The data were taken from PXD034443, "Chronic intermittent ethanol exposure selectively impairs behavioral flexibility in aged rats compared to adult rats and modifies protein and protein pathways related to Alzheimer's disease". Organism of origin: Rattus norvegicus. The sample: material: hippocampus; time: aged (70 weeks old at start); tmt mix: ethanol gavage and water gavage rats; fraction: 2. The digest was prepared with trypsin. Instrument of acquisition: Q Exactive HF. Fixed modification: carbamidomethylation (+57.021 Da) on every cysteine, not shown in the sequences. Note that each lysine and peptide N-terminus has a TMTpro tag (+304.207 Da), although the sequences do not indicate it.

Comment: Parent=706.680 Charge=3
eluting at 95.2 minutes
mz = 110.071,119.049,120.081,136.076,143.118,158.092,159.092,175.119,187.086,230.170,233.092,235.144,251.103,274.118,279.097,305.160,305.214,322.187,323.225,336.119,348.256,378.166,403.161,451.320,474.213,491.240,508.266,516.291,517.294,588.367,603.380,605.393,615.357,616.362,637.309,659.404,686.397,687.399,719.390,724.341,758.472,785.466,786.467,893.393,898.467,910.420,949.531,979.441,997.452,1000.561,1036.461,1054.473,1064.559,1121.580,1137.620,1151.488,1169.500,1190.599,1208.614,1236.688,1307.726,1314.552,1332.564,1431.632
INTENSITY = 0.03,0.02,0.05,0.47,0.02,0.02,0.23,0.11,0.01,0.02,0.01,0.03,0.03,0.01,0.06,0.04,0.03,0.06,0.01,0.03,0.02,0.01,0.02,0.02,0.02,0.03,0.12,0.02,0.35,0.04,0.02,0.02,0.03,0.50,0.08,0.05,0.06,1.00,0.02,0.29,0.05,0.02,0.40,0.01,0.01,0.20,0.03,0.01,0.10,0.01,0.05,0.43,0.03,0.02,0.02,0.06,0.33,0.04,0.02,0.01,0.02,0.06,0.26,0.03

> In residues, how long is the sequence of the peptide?
15 residues long.

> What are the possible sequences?
PDVAVYDGSWSEWFR
Certainty: high, 99%

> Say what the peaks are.
120.081 imm F
136.076 imm Y
158.092 y1-17
159.092 imm W
175.119 y1
251.103 internal YD-28
274.118 internal SW
279.097 internal YD
305.160 y2-17
305.214 whole tag
322.187 y2
336.119 internal YDG
378.166 internal VYD
403.161 internal WSE
491.240 y3-17
508.266 y3
517.294 b2
588.367 a3
616.362 b3
637.309 y4
659.404 a4
687.399 b4
724.341 y5
758.472 a5
786.467 b5
893.393 y6-17
910.420 y6
949.531 b6
979.441 y7-18
997.452 y7
1036.461 y8-18
1054.473 y8
1064.559 b7
1121.580 b8
1151.488 y9-18
1169.500 y9
1190.599 b9-18
1208.614 b9
1314.552 y10-18
1332.564 y10
1431.632 y11

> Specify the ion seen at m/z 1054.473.
The peak at m/z 1054.473 comes from y8, that is, the last 8 residues (GSWSEWFR), charge 1+.

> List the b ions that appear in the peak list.
b2, b3, b4, b5, b6, b7, b8 and b9.

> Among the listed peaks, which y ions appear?
y1, y2, y3, y4, y5, y6, y7, y8, y9, y10 and y11.